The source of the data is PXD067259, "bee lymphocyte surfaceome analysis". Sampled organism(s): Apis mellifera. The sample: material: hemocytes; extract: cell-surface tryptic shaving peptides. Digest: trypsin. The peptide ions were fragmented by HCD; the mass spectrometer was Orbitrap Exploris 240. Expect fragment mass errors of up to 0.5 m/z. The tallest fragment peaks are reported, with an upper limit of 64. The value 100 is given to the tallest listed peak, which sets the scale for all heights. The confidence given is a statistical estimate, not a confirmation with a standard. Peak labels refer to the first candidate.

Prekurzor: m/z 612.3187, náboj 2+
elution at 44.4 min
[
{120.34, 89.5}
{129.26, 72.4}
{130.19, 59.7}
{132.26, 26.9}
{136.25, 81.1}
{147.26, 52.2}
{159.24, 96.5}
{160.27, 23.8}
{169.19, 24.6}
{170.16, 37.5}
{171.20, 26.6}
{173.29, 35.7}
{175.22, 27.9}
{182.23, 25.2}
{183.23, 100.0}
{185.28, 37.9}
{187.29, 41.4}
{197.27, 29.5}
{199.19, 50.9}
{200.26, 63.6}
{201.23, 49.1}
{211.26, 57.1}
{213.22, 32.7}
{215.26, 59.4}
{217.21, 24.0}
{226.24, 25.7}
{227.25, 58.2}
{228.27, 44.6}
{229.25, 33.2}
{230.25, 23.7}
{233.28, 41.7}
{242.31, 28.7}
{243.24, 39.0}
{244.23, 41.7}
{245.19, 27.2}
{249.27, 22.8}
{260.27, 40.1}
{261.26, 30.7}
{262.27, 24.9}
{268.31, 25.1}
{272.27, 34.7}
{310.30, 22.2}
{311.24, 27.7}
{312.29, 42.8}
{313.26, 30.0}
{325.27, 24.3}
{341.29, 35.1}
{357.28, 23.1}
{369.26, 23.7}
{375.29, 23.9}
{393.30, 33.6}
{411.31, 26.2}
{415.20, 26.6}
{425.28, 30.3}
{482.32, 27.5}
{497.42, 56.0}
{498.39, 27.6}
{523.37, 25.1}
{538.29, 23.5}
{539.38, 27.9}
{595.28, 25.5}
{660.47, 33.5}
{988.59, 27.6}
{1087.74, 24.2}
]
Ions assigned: y1 +K = 147.26 | y2 +I = 260.27 | y3 +D = 375.29 | y4 +Y = 538.29 | b2 +WG = 244.23 | b3 +I = 357.28 | y1-H2O = 129.26 | y2-H2O = 242.31 | b2-H2O = 226.24 | imm. Y = 136.25
Peptide matches:
  WGIDTLYDIK [almost certain, 99%]
Mods: none | Elemental formula: C58H86N12O17 | Error: -0.4 ppm | Share of listed intensity explained: 17% | Precursor neutral mass: 1222.623 Da | Order not fixed by the main ion series: W1-G2, D4-L6